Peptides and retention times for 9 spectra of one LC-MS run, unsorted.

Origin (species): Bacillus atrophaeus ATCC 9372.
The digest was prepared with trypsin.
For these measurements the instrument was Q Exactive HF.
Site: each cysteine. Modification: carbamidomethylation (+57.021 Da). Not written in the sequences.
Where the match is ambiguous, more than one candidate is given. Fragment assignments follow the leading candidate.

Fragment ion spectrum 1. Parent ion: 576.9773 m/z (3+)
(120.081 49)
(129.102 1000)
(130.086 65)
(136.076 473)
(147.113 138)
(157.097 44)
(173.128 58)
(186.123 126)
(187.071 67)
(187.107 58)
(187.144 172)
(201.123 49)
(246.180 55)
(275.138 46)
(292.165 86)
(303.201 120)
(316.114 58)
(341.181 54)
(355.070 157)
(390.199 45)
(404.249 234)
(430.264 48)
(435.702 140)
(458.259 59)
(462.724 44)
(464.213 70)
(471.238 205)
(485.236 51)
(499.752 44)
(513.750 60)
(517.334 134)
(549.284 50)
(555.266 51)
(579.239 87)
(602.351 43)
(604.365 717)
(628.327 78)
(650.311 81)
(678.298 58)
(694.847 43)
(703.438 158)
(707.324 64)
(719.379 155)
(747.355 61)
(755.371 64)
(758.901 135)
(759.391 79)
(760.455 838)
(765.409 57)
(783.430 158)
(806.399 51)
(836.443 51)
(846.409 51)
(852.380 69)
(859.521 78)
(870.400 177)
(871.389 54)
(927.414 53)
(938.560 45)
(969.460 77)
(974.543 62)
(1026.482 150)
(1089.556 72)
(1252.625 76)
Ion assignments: y1 at 147.11 | y2 at 246.18 | y3 at 303.20 | y4 at 404.25 | y5 at 517.33 | y6 at 604.37 | y7 at 703.44 | y8 at 760.46 | y9 at 859.52 | y9²⁺ at 430.26 | y10 at 974.54 | y12 at 1252.63 | y14²⁺ at 719.38 | y15²⁺ at 783.43 | b2 at 292.17 | b6 at 755.37 | b7 at 870.40 | b7²⁺ at 435.70 | b8 at 969.46 | b8²⁺ at 485.24 | b9 at 1026.48 | b9²⁺ at 513.75 | y1-H2O at 129.10 | y1-NH3 at 130.09 | b2-NH3 at 275.14 | b7-H2O at 852.38 | VG internal at 157.10 | SI-CO internal at 173.13 | KG internal at 186.12 | VS internal at 187.11 | SI internal at 201.12 | GKYD internal at 464.21 | imm. Y at 136.08
Likeliest peptide: YKGKYDDVGVSITGVK - 99%
Eluted at 54.5 min

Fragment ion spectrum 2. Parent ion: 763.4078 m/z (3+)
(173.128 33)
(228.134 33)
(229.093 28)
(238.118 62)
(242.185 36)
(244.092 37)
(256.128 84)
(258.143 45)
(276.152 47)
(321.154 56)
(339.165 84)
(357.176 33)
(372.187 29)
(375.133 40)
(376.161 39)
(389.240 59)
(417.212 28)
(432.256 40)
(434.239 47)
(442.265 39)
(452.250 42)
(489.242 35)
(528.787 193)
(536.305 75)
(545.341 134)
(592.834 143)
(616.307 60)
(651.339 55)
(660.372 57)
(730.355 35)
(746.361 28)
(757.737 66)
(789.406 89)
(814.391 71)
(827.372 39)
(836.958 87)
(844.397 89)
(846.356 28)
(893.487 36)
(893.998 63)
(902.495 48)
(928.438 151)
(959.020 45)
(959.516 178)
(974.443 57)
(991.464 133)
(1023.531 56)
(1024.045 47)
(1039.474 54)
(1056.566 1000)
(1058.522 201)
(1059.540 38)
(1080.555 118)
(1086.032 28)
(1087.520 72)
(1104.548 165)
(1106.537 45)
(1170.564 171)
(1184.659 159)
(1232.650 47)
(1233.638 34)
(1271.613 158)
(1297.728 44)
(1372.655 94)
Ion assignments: y4 at 432.26 | y5 at 545.34 | y6 at 660.37 | y7 at 789.41 | y8 at 902.50 | y9 at 959.52 | y10 at 1056.57 | y10²⁺ at 528.79 | y11 at 1184.66 | y11²⁺ at 592.83 | y12 at 1297.73 | y15²⁺ at 836.96 | y16²⁺ at 893.49 | y17²⁺ at 959.02 | y18²⁺ at 1023.53 | y19²⁺ at 1080.56 | b3 at 372.19 | b5 at 616.31 | b6 at 730.36 | b7 at 844.40 | b8 at 991.46 | b9 at 1104.55 | b10 at 1232.65 | b7-NH3 at 827.37 | b8-NH3 at 974.44 | b9-NH3 at 1087.52 | prec-NH3³⁺ at 757.74 | IN internal at 228.13 | NN internal at 229.09 | IK internal at 242.19 | NE internal at 244.09 | AVS internal at 258.14 | NEM internal at 375.13 | NNF internal at 376.16 | INNF internal at 489.24
Likeliest peptide: KNEMINNFIKPGLEDLAVSR - 99%
Likely interfering peptide: GPTTLENYDFLEK/2 at m/z 763.87, with b3 at 256.13 | b4 at 357.18 | y3 at 389.24 | y4 at 536.31 | y6 at 814.39 | y7 at 928.44 | y9 at 1170.56 | y10 at 1271.61 | y11 at 1372.66
Eluted at 98.0 min

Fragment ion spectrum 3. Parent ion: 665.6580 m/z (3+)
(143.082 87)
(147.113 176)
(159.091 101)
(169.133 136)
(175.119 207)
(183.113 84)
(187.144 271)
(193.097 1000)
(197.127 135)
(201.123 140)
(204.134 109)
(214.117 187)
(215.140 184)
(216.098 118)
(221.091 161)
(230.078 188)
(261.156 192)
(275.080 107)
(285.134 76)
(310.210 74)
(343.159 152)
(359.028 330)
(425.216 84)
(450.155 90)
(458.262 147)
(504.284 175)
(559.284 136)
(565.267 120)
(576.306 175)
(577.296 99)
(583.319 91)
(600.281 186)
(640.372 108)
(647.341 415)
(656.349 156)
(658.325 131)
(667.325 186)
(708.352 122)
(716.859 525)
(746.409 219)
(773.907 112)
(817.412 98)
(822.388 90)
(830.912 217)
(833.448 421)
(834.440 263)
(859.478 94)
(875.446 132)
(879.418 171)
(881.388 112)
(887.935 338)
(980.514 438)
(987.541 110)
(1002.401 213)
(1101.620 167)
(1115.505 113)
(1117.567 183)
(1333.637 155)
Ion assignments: y1 at 175.12 | y5 at 576.31 | y6 at 647.34 | y7 at 746.41 | y8 at 833.45 | y9 at 980.51 | y10 at 1117.57 | y10²⁺ at 559.28 | y12 at 1333.64 | y12²⁺ at 667.33 | y13²⁺ at 716.86 | y15²⁺ at 830.91 | y16²⁺ at 887.94 | b2 at 221.09 | b4 at 450.16 | y12-H2O²⁺ at 658.33 | y13-NH3²⁺ at 708.35 | y15-NH3²⁺ at 822.39 | y16-NH3²⁺ at 879.42 | a2 at 193.10 | VT-H2O internal at 183.11 | VT internal at 201.12 | SQ internal at 216.10 | ND internal at 230.08 | HF internal at 285.13 | NDI internal at 343.16
Likeliest peptide: GYNDIVTDHFSVASQVSR - 99%
Eluted at 86.8 min

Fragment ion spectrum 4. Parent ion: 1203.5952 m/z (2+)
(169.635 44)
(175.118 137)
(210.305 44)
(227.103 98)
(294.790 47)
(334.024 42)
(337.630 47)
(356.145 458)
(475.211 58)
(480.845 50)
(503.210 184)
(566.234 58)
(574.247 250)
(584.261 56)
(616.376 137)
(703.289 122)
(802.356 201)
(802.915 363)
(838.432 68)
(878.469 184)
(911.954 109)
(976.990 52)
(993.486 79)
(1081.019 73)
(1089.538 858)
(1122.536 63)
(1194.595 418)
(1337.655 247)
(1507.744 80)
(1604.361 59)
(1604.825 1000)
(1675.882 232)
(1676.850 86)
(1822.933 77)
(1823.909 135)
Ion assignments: y1 at 175.12 | y5 at 616.38 | y7 at 878.47 | y8 at 993.49 | y9 at 1122.54 | y11 at 1337.66 | y14 at 1604.83 | y14²⁺ at 802.92 | y15 at 1675.88 | y15²⁺ at 838.43 | y16 at 1822.93 | y16²⁺ at 911.95 | y19²⁺ at 1089.54 | b5 at 584.26 | b7 at 802.36 | y19-NH3²⁺ at 1081.02 | prec-H2O²⁺ at 1194.60 | PE internal at 227.10 | PEE internal at 356.15 | PEEF internal at 503.21 | PEEFA internal at 574.25
Likeliest peptide: EVPEEFAPGISKEDFDEIAKR - 99%
Eluted at 92.2 min

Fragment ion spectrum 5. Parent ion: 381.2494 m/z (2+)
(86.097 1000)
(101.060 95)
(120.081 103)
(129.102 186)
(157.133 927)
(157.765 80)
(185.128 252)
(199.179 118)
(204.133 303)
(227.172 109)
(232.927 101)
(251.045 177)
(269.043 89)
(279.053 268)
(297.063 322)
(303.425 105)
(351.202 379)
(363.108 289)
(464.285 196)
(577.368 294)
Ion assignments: y2 at 204.13 | y3 at 351.20 | y4 at 464.29 | y5 at 577.37 | b2 at 185.13 | y1-H2O at 129.10 | a2 at 157.13 | LL-CO internal at 199.18 | LL internal at 227.17 | imm. L/I at 86.10 | imm. F at 120.08
Likeliest peptide: ALLLFGK - 99%
Eluted at 92.9 min

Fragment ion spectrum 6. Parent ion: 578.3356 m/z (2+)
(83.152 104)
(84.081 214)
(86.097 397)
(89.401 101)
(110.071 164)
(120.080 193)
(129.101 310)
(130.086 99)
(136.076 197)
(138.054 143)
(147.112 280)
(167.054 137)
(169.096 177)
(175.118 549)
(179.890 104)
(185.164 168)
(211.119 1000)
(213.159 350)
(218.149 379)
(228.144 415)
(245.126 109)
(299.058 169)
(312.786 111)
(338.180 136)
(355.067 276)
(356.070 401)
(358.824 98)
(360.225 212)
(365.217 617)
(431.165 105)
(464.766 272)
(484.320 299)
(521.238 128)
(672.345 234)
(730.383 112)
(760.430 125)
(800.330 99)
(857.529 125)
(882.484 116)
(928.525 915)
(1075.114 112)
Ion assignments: y1 at 175.12 | y4 at 484.32 | y6 at 760.43 | y8 at 928.53 | y8²⁺ at 464.77 | b2 at 228.14 | b6 at 672.35 | b8 at 882.48 | b2-NH3 at 211.12 | PA internal at 169.10 | LV-CO internal at 185.16 | LV internal at 213.16 | imm. L/I at 86.10 | imm. F at 120.08
Likeliest peptide: ARPAFEPLVR - 99%
Eluted at 55.4 min

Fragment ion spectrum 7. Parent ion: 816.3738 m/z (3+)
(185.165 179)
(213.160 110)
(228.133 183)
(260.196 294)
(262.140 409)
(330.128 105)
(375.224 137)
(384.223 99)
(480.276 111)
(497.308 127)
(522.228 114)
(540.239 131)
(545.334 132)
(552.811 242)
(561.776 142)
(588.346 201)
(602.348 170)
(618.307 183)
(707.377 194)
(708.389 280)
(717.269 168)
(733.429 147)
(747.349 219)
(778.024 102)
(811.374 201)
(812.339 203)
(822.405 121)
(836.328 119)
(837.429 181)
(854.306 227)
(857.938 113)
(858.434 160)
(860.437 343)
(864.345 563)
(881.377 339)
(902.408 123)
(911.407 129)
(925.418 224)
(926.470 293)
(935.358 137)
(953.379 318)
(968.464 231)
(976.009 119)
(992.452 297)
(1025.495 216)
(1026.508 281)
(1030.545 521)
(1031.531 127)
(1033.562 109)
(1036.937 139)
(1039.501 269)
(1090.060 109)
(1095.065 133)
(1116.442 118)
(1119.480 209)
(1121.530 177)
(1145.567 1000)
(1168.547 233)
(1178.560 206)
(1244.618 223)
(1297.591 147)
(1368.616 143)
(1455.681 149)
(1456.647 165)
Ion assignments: y2 at 262.14 | y3 at 375.22 | y5 at 545.33 | y6 at 708.39 | y7 at 837.43 | y8 at 968.46 | y9 at 1039.50 | y10 at 1168.55 | y11 at 1297.59 | y12 at 1368.62 | y13 at 1455.68 | y20³⁺ at 778.02 | b6 at 717.27 | b7 at 864.35 | b8 at 992.45 | b9²⁺ at 540.24 | b18²⁺ at 1036.94 | AEE internal at 330.13
Likeliest peptide: DTDRDNFKSAEEAMEYGLIDK - 99%
Eluted at 99.0 min

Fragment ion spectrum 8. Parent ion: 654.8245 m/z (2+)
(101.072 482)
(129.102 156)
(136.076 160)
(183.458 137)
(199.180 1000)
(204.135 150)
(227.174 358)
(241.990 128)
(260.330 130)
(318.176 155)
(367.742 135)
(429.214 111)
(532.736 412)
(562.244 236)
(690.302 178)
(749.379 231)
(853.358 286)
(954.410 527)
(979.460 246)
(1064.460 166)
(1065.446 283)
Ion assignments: y2 at 204.14 | y3 at 318.18 | y5 at 562.24 | y6 at 690.30 | y7 at 853.36 | y8 at 954.41 | b2 at 227.17 | y1-H2O at 129.10 | y4-H2O at 429.21 | y9-H2O at 1064.46 | y9-NH3 at 1065.45 | y9-H2O²⁺ at 532.74 | a2 at 199.18 | imm. Q at 101.07 | imm. Y at 136.08
Likeliest peptide: IIQTYQDENGK - 99%
Eluted at 34.6 min

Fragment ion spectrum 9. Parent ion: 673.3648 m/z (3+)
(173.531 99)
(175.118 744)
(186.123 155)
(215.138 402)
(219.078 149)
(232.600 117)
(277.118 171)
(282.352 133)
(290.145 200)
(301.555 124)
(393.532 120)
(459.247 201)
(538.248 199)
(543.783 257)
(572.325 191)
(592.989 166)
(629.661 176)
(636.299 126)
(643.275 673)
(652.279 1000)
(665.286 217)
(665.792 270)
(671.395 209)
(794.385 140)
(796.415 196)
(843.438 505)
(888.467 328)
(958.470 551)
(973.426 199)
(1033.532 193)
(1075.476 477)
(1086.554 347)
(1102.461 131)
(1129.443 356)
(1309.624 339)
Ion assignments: y1 at 175.12 | y3 at 459.25 | y4 at 572.33 | y5 at 671.40 | y7 at 843.44 | y8 at 958.47 | y9 at 1086.55 | y9²⁺ at 543.78 | y15²⁺ at 888.47 | a2 at 215.14
Likeliest peptide: LEGKEYIVKDGDVIHFR - 99%
Eluted at 66.4 min